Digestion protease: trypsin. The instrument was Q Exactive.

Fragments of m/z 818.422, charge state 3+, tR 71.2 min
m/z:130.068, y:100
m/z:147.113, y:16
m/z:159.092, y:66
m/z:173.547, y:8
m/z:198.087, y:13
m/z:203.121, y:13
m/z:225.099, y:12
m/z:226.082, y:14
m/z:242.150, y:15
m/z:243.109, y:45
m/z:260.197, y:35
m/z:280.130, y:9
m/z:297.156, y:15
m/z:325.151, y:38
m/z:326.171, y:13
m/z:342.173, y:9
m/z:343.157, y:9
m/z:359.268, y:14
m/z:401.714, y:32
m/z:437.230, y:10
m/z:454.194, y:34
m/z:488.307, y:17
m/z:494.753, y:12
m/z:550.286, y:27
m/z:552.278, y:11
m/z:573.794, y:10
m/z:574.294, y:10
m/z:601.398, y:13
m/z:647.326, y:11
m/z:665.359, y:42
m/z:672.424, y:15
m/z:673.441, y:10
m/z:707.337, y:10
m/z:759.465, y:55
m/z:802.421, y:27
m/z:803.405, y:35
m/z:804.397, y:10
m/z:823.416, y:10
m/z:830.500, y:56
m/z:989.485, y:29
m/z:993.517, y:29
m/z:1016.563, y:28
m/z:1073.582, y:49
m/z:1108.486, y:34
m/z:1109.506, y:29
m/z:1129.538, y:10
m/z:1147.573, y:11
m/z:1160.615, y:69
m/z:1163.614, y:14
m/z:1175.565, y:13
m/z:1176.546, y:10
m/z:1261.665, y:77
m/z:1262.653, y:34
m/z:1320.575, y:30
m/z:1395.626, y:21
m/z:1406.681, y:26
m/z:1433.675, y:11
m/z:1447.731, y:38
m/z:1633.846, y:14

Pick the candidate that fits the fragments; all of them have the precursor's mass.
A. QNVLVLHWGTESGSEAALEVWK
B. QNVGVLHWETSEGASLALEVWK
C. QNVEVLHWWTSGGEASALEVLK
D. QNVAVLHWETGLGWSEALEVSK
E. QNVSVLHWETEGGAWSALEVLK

It is C, QNVEVLHWWTSGGEASALEVLK. Matching b and y ions: 4 for A, 5 for B, 17 for C, 3 for D and 11 for E.

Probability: 99%
Assignments:
147.113: y1
260.197: y2
359.268: y3
488.307: y4
601.398: y5
672.424: y6
759.465: y7
830.500: y8
1016.563: y10
1073.582: y11
1160.615: y12
1261.665: y13
1447.731: y14
1633.846: y15
243.109: b2
342.173: b3
647.326: b10²⁺
225.099: b2-H2O
226.082: b2-NH3
325.151: b3-NH3
454.194: b4-NH3
552.278: b5-H2O
665.359: b6-H2O
802.421: b7-H2O
803.405: b7-NH3
401.714: b7-H2O²⁺
989.485: b8-NH3
494.753: b8-H2O²⁺
1175.565: b9-NH3
437.230: internal-LHW
159.092: imm(W)